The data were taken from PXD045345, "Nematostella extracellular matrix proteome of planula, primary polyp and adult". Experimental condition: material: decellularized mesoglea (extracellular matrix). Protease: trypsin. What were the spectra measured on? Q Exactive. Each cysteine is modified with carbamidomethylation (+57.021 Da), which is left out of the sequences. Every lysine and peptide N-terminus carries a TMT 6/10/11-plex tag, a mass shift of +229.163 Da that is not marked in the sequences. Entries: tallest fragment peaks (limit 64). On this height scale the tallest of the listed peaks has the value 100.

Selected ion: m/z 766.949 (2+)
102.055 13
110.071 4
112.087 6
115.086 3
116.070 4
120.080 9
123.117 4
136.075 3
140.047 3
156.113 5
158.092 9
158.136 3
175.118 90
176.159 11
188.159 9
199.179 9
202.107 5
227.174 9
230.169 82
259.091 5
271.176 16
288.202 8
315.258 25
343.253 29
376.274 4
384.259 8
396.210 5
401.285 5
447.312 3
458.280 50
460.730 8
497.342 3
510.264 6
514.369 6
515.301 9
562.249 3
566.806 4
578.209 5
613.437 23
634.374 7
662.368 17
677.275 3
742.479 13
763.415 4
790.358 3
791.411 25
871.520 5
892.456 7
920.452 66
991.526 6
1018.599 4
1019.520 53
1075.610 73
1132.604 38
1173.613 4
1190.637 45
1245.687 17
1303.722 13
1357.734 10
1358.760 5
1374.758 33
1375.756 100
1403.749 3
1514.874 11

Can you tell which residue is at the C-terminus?
R, arginine.

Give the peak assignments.
y1 = 175.118, y2 = 288.202, y3 = 401.285, y4 = 514.369, y5 = 613.437, y6 = 742.479, y7 = 871.520, y9 = 1075.610, y10 = 1190.637, b1 = 343.253, b2 = 458.280, b3 = 515.301, b4 = 662.368, b5 = 791.411, b6 = 920.452, b7 = 1019.520, b8 = 1132.604, b9 = 1245.687, b10 = 1358.760, y1-NH3 = 158.092, y2-NH3 = 271.176, y3-NH3 = 384.259, y4-NH3 = 497.342, y10-NH3 = 1173.613, a1 = 315.258, a4 = 634.374, a5 = 763.415, a6 = 892.456, a7 = 991.526, int LL-CO = 199.179, int LL = 227.174, int EE = 259.091, Imm-E = 102.055, Imm-R-NH3 = 112.087, Imm-F = 120.080, tag ion = 230.169

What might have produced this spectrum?
IDGFEEVLLIR - confident

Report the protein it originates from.
HEPN domain-containing protein (NEMVEDRAFT_v1g199235, A7RMC3), residues 4485 to 4495 (shared; other genes: 1).

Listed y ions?
y1, y2, y3, y4, y5, y6, y7, y9 and y10.

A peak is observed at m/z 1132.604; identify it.
m/z 1132.604 is due to b8, that is, the first 8 residues (IDGFEEVL), charge 1+.